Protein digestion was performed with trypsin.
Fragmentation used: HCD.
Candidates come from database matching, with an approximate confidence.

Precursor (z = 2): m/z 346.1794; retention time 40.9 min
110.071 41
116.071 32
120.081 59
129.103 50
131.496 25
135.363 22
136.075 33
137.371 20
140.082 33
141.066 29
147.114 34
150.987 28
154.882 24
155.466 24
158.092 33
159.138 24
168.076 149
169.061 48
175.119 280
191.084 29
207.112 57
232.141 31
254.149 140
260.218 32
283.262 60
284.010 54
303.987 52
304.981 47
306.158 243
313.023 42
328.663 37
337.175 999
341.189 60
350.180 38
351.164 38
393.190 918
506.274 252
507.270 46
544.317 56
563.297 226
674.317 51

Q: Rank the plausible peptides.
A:
1. QGLSMR (confidence 99%)

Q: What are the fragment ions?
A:
175.119: y1
306.158: y2
393.190: y3
506.274: y4
563.297: y5
168.076: b2-18
169.061: b2-17
158.092: a2
337.175: prec-18(2+)

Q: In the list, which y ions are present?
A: y1, y2, y3, y4 and y5.